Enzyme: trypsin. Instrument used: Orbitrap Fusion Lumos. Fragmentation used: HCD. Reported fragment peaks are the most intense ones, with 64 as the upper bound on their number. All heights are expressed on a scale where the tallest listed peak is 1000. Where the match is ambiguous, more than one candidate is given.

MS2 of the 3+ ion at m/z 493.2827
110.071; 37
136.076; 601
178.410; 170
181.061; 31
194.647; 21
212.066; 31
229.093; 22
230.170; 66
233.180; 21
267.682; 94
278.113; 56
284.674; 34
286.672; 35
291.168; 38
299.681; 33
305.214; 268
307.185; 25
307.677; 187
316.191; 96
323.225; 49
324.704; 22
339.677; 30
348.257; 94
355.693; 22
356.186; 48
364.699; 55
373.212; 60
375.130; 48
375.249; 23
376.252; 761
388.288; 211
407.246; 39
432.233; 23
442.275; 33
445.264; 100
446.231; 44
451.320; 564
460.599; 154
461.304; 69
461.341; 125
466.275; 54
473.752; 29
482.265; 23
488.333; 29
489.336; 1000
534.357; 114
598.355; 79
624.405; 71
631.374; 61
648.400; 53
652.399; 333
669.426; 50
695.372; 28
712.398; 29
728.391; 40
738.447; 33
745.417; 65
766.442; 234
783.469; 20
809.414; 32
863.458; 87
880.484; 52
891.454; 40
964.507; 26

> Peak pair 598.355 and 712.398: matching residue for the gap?
Gap 114.043: asparagine (N), residue mass 114.043.

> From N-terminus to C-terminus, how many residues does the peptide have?
Its length is 7 residues.

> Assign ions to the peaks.
y1 at 451.320, y2 at 598.355, y2^2 at 299.681, y3 at 712.398, b1 at 376.252, b2 at 489.336, b3 at 652.399, b4 at 766.442, b5 at 880.484, y2-CH4SO at 534.357, y2-CH4SO^2 at 267.682, y2-NH3^2 at 291.168, y3-CH4SO at 648.400, y3-NH3 at 695.372, y4-NH3 at 809.414, b5-NH3 at 863.458, a1 at 348.257, a2 at 461.341, a3 at 624.405, a4 at 738.447, int. NN at 229.093, int. YN at 278.113, Y immonium at 136.076, whole tag at 305.214

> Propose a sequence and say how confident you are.
(tmtpro)-AIYNNM(ox)K(tmtpro) (99%)